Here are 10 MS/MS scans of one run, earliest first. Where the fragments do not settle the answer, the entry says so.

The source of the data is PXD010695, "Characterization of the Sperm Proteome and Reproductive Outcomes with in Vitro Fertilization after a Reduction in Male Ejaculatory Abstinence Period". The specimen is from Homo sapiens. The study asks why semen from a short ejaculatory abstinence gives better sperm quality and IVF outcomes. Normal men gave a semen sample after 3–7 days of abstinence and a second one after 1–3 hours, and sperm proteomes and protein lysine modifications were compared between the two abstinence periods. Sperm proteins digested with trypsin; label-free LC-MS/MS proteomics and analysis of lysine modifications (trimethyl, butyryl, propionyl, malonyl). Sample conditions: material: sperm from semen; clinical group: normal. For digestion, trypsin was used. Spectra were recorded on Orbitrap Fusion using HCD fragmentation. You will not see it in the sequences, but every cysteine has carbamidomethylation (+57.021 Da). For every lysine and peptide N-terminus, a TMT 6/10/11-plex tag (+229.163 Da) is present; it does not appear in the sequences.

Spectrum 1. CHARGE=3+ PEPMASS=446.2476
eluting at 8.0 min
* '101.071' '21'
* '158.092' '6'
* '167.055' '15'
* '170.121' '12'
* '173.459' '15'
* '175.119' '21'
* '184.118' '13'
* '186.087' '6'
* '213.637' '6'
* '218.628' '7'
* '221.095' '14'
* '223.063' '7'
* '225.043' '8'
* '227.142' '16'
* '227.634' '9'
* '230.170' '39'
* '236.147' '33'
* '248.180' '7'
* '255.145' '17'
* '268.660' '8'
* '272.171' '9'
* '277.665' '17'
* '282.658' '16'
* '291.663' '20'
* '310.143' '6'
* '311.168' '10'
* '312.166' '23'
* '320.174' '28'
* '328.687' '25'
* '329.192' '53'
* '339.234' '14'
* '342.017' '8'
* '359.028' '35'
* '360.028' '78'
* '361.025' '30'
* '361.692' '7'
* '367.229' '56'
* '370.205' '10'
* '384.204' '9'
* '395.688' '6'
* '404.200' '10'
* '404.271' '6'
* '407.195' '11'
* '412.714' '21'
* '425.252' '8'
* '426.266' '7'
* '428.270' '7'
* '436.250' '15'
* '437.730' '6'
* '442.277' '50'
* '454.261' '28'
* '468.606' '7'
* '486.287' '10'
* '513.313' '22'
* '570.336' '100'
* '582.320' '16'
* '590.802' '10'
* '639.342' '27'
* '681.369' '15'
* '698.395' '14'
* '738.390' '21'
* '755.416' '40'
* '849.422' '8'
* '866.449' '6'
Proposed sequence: HSQGQGALGPR, probability 99%
Elemental formula: C53[13C]4H94N19[15N]O17
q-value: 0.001
Precursor neutral mass: 1335.721 Da
Order not shown by the fragments: none
Peak assignments:
m/z 175.119: y1
m/z 272.171: y2
m/z 329.192: y3
m/z 442.277: y4
m/z 513.313: y5
m/z 570.336: y6
m/z 698.395: y7
m/z 755.416: y8
m/z 367.229: b1
m/z 184.118: b1++
m/z 454.261: b2
m/z 227.634: b2++
m/z 582.320: b3
m/z 291.663: b3++
m/z 639.342: b4
m/z 320.174: b4++
m/z 384.204: b5++
m/z 412.714: b6++
m/z 158.092: y1-NH3
m/z 255.145: y2-NH3
m/z 312.166: y3-NH3
m/z 425.252: y4-NH3
m/z 681.369: y7-NH3
m/z 738.390: y8-NH3
m/z 866.449: y9-NH3
m/z 436.250: b2-H2O
m/z 218.628: b2-H2O++
m/z 282.658: b3-H2O++
m/z 311.168: b4-H2O++
m/z 404.200: b6-NH3++
m/z 339.234: a1
m/z 426.266: a2
m/z 186.087: int(QG)
m/z 370.205: int(QGAL)
m/z 101.071: immonium Q
m/z 230.170: tag ion

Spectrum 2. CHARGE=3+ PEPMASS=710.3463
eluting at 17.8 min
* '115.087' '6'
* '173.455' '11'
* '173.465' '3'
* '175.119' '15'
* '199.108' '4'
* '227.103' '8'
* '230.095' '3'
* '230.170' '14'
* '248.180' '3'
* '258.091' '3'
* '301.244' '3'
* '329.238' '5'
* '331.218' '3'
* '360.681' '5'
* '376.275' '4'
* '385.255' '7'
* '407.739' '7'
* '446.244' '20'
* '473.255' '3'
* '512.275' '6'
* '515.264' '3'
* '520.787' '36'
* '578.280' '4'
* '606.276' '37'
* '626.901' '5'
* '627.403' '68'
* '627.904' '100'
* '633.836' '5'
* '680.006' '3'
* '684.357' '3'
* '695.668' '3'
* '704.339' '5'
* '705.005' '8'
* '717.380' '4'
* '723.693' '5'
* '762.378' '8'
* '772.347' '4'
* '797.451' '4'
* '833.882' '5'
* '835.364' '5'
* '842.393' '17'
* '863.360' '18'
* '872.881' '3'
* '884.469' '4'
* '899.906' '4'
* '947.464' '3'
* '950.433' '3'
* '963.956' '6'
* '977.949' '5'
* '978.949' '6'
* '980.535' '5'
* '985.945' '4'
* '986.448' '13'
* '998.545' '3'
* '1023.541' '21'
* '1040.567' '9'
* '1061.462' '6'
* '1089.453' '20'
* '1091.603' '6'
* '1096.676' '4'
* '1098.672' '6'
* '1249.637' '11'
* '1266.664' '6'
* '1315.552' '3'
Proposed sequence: TDCPCPEPELCRPIR, probability 99%
Elemental formula: C85[13C]4H146N25[15N]O28S3
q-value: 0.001
Precursor neutral mass: 2128.017 Da
Peptide ends: one end was not made by the enzyme
Order not shown by the fragments: P4-C5, P6-E7, P8-E9, L10-R12, P13-I14
Peak assignments:
m/z 175.119: y1
m/z 385.255: y3
m/z 407.739: y6++
m/z 1040.567: y8
m/z 520.787: y8++
m/z 1266.664: y10
m/z 633.836: y10++
m/z 762.378: y12++
m/z 842.393: y13++
m/z 899.906: y14++
m/z 331.218: b1
m/z 446.244: b2
m/z 606.276: b3
m/z 863.360: b5
m/z 1089.453: b7
m/z 1315.552: b9
m/z 872.881: b12++
m/z 977.949: b14++
m/z 684.357: y5-NH3
m/z 797.451: y6-NH3
m/z 1023.541: y8-NH3
m/z 512.275: y8-NH3++
m/z 1249.637: y10-NH3
m/z 833.882: y13-NH3++
m/z 578.280: a3
m/z 835.364: a5
m/z 1061.462: a7
m/z 704.339: parent-H2O+++
m/z 199.108: int(PE-CO)
m/z 227.103: int(PE)
m/z 230.095: int(CP-CO)
m/z 258.091: int(CP)
m/z 230.170: tag ion

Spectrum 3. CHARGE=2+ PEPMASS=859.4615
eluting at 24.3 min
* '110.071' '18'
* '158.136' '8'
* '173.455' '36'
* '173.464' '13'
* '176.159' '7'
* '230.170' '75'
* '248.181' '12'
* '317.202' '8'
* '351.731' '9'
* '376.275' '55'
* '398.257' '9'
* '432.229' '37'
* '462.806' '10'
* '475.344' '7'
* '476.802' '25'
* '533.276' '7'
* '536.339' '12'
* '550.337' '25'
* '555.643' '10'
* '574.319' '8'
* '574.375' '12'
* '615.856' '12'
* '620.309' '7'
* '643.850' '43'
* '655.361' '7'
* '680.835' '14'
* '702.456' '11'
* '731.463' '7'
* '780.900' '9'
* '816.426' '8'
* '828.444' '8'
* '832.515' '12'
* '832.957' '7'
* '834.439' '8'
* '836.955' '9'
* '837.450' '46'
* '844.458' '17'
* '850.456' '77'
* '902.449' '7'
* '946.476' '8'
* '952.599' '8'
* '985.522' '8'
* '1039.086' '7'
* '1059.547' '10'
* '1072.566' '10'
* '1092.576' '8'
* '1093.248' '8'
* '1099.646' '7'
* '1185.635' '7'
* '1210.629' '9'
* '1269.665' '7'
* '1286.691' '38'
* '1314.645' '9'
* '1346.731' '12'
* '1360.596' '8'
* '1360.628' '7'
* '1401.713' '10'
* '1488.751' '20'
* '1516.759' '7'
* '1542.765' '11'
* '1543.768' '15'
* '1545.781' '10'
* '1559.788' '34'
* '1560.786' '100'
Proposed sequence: unassigned
Precursor neutral mass: 1716.908 Da

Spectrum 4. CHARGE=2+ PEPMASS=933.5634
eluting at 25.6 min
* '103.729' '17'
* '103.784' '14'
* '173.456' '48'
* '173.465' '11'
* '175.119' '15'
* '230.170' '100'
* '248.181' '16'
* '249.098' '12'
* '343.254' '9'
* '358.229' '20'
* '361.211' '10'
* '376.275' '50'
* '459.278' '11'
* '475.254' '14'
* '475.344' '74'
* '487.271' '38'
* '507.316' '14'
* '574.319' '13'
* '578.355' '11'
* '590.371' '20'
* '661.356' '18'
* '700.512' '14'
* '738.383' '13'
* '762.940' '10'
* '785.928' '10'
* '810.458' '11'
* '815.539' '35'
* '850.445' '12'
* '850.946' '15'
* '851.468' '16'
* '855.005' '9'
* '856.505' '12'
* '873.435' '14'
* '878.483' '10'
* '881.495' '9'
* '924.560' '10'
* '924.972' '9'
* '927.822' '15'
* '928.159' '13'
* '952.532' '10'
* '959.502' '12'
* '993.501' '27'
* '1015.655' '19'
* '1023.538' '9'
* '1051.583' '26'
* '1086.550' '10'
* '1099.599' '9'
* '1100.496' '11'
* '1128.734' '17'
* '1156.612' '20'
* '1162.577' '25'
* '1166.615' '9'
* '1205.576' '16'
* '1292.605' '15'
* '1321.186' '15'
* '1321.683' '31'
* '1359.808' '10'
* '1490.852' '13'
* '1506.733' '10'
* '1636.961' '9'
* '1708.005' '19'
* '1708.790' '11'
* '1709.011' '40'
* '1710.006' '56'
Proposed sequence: LKDTVICAMK, probability 99%
Elemental formula: C74[13C]12H151N16[15N]3O21S2
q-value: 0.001
Precursor neutral mass: 1865.112 Da
Peptide ends: one end was not made by the enzyme
Order not shown by the fragments: T4-V5
Peak assignments:
m/z 376.275: y1
m/z 507.316: y2
m/z 578.355: y3
m/z 738.383: y4
m/z 851.468: y5
m/z 1051.583: y7
m/z 1166.615: y8
m/z 343.254: b1
m/z 700.512: b2
m/z 815.539: b3
m/z 1015.655: b5
m/z 1128.734: b6
m/z 1359.808: b8
m/z 1490.852: b9
m/z 924.560: parent-H2O++
m/z 230.170: tag ion

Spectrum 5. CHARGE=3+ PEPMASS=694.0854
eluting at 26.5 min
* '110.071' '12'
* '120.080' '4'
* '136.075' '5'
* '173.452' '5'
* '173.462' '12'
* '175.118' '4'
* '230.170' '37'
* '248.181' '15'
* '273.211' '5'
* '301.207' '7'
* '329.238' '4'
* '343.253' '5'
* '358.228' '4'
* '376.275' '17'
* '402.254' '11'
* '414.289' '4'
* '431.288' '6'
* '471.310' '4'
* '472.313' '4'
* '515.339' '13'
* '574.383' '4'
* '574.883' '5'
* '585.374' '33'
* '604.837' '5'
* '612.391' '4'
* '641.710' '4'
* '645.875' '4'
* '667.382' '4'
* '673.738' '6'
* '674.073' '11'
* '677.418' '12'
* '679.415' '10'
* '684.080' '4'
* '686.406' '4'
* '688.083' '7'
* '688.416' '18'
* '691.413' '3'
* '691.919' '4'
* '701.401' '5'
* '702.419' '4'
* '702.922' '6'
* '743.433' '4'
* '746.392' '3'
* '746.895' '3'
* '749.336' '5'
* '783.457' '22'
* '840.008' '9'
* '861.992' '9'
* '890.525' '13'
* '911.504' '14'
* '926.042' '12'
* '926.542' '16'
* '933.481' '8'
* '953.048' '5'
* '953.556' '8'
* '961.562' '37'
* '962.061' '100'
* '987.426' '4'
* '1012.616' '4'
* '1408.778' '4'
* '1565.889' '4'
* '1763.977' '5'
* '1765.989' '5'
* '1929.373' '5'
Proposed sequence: ATLPSPDKLPGFK plus a sodium ion in place of a proton (+21.982 Da), site not determined, probability 90%
Precursor neutral mass: 2079.234 Da
Peak assignments:
m/z 376.275: y1
m/z 677.418: y4
m/z 574.383: y6++
m/z 691.413: y8++
m/z 783.457: y10++
m/z 890.525: y12++
m/z 301.207: b1
m/z 402.254: b2
m/z 515.339: b3
m/z 612.391: b4
m/z 933.481: b7
m/z 645.875: b8++
m/z 702.419: b9++
m/z 273.211: a1
m/z 688.083: parent-H2O+++
m/z 120.080: immonium F
m/z 230.170: tag ion
m/z 574.883: y6++ isotope
m/z 691.919: y8++ isotope
m/z 702.922: b9++ isotope

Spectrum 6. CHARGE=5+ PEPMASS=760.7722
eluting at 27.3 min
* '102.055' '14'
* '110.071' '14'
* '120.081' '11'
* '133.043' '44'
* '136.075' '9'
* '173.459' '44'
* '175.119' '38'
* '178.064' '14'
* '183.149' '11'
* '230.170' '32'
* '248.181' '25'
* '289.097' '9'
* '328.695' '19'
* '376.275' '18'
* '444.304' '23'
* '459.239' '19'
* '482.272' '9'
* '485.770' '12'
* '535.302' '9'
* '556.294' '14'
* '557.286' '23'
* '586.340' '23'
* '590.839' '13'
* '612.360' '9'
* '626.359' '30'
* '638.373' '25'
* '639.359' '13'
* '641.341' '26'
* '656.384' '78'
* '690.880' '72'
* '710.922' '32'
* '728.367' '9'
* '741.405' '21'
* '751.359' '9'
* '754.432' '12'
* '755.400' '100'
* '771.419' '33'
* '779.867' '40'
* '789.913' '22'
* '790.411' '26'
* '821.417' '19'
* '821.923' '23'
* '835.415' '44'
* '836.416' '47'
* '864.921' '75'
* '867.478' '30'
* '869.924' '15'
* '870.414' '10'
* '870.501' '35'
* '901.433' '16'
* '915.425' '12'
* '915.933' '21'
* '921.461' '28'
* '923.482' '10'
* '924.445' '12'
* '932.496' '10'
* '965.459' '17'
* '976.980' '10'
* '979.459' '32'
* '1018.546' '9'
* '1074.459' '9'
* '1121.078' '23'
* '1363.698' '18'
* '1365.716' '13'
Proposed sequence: AVGEPMRPLAEECCQLGLGLCDQVDDPDLRR picked at isotope +1, probability 99%
Elemental formula: C154[13C]4H261N46[15N]O53S4
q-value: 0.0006
Precursor neutral mass: 3798.825 Da (M+1 peak)
Order not shown by the fragments: A1-E4, P5-R7, P8-L9, L20-D22, Q23-D26, P27-D28, L29-R30
Peak assignments:
m/z 175.119: y1
m/z 444.304: y3
m/z 656.384: y5
m/z 328.695: y5++
m/z 557.286: y9++
m/z 751.359: y12++
m/z 779.867: y13++
m/z 836.416: y14++
m/z 864.921: y15++
m/z 921.461: y16++
m/z 586.340: b4
m/z 485.770: b7++
m/z 590.839: b9++
m/z 626.359: b10++
m/z 690.880: b11++
m/z 755.400: b12++
m/z 835.415: b13++
m/z 915.425: b14++
m/z 979.459: b15++
m/z 638.373: y5-H2O
m/z 639.359: y5-NH3
m/z 976.980: y17-NH3++
m/z 289.097: int(CQ)
m/z 482.272: int(PDLR)
m/z 102.055: immonium E
m/z 133.043: immonium C(cam)
m/z 230.170: tag ion
m/z 915.933: b14++ isotope

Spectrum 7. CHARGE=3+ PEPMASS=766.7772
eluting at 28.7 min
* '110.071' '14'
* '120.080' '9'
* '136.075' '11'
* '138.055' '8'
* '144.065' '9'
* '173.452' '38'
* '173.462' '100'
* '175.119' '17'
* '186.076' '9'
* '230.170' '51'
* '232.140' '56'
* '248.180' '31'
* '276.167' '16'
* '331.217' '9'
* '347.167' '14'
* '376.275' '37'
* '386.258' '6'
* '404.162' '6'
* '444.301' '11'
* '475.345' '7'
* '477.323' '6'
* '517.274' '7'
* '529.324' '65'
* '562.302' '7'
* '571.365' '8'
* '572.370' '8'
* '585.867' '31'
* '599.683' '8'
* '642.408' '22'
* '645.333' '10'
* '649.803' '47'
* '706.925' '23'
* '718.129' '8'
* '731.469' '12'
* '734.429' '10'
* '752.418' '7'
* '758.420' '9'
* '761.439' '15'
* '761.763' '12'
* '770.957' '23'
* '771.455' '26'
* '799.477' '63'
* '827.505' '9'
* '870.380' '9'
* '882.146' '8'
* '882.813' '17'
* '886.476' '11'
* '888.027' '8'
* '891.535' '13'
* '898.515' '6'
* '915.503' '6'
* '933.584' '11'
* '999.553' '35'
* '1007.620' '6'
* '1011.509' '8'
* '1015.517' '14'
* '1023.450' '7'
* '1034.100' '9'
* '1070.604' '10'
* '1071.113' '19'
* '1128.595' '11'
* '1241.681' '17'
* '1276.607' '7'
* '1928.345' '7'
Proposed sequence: KQNLDLLEQLQVAN(deam)GR, probability 99%
Elemental formula: C94[13C]8H174N26[15N]2O31
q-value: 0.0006
Precursor neutral mass: 2297.310 Da
Order not shown by the fragments: K1-D5, V12-A13
Peak assignments:
m/z 175.119: y1
m/z 232.140: y2
m/z 347.167: y3
m/z 517.274: y5
m/z 645.333: y6
m/z 758.420: y7
m/z 886.476: y8
m/z 1015.517: y9
m/z 1128.595: y10
m/z 1241.681: y11
m/z 529.324: b5++
m/z 585.867: b6++
m/z 642.408: b7++
m/z 706.925: b8++
m/z 770.957: b9++
m/z 827.505: b10++
m/z 891.535: b11++
m/z 1034.100: b14++
m/z 230.170: tag ion
m/z 771.455: b9++ isotope

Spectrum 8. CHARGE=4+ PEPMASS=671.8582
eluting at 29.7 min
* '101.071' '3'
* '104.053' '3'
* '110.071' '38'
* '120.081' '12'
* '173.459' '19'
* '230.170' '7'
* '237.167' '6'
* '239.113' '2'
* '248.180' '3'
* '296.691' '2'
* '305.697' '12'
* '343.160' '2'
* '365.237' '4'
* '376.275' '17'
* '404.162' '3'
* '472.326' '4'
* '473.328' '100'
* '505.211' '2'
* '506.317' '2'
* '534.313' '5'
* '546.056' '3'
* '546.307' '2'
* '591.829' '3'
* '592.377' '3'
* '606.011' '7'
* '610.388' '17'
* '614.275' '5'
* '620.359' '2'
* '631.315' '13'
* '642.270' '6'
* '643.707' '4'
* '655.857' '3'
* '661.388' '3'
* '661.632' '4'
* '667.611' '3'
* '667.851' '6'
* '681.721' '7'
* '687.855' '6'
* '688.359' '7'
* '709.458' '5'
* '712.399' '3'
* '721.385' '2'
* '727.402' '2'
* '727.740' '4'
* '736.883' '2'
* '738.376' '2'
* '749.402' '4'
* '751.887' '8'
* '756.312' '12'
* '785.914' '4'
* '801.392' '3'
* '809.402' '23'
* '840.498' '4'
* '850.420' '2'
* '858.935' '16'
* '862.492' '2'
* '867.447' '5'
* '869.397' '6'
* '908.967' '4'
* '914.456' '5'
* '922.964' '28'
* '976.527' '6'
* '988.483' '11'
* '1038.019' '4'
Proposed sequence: CLFTHN(-nh3)IYLQDVQMVHPK, probability 65% / another sequence or form, probability 35%
Precursor neutral mass: 2683.404 Da
Peak assignments:
m/z 376.275: y1
m/z 473.328: y2
m/z 237.167: y2++
m/z 610.388: y3
m/z 305.697: y3++
m/z 709.458: y4
m/z 840.498: y5
m/z 534.313: y7++
m/z 591.829: y8++
m/z 655.857: y9++
m/z 712.399: y10++
m/z 631.315: b8++
m/z 687.855: b9++
m/z 751.887: b10++
m/z 809.402: b11++
m/z 858.935: b12++
m/z 922.964: b13++
m/z 988.483: b14++
m/z 1038.019: b15++
m/z 592.377: y3-H2O
m/z 850.420: b12-NH3++
m/z 914.456: b13-NH3++
m/z 239.113: int(TH)
m/z 343.160: int(QDV)
m/z 101.071: immonium Q
m/z 104.053: immonium M
m/z 110.071: immonium H
m/z 120.081: immonium F
m/z 230.170: tag ion
m/z 688.359: b9++ isotope

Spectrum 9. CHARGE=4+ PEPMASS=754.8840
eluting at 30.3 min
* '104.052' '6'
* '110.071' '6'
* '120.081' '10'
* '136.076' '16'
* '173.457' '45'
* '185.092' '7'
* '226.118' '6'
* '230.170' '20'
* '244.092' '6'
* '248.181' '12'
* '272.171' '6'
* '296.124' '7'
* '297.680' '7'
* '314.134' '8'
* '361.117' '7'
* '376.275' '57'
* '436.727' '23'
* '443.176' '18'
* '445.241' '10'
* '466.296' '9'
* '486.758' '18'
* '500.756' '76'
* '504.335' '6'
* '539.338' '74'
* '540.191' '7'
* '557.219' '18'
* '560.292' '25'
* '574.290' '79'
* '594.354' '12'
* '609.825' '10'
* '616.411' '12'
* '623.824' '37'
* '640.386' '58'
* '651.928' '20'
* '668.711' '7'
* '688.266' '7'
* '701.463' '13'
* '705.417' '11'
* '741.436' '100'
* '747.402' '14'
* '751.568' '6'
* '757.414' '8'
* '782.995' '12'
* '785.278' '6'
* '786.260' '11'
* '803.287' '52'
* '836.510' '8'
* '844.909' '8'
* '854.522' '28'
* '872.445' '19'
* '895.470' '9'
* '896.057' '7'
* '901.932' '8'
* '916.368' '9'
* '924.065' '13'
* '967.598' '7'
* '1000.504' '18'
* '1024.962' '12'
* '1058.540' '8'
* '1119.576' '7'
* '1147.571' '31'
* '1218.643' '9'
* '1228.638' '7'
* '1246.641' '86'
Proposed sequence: VHQYDQFVPSEENMDLLTTYK picked at isotope +1, probability 95%
Elemental formula: C130[13C]8H209N29[15N]2O42S
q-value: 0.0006
Precursor neutral mass: 3015.507 Da (M+1 peak)
Order not shown by the fragments: V1-H2, P9-E12, M14-D15
Peak assignments:
m/z 376.275: y1
m/z 539.338: y2
m/z 640.386: y3
m/z 741.436: y4
m/z 854.522: y5
m/z 967.598: y6
m/z 466.296: b2
m/z 594.354: b3
m/z 297.680: b3++
m/z 757.414: b4
m/z 872.445: b5
m/z 436.727: b5++
m/z 1000.504: b6
m/z 500.756: b6++
m/z 1147.571: b7
m/z 574.290: b7++
m/z 1246.641: b8
m/z 623.824: b8++
m/z 844.909: b12++
m/z 901.932: b13++
m/z 1024.962: b15++
m/z 836.510: y5-H2O
m/z 1228.638: b8-H2O
m/z 1119.576: a7
m/z 1218.643: a8
m/z 185.092: int(PS)
m/z 244.092: int(DQ)
m/z 296.124: int(PSE-H2O)
m/z 314.134: int(PSE)
m/z 361.117: int(NMD)
m/z 443.176: int(PSEE)
m/z 557.219: int(PSEEN)
m/z 104.052: immonium M
m/z 110.071: immonium H
m/z 120.081: immonium F
m/z 136.076: immonium Y
m/z 230.170: tag ion

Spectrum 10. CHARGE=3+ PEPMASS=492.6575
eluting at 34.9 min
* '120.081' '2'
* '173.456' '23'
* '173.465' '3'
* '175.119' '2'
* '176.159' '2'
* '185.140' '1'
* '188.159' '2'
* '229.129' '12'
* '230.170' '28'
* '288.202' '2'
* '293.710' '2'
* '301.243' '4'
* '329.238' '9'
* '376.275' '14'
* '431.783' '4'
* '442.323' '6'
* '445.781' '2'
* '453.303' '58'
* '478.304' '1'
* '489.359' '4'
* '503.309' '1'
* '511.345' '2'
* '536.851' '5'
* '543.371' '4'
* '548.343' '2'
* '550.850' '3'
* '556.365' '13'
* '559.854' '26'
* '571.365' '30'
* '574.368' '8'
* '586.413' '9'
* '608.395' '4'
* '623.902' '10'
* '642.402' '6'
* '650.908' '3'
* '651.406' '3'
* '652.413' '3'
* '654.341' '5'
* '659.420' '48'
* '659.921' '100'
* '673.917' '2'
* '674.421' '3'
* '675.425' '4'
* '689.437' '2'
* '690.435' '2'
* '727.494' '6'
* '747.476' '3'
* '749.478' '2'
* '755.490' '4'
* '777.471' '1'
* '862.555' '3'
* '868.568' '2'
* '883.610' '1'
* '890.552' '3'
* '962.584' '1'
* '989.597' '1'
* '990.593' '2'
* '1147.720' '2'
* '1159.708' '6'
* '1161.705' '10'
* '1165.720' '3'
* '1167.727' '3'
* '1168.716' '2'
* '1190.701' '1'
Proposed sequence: not identified
Precursor neutral mass: 1474.951 Da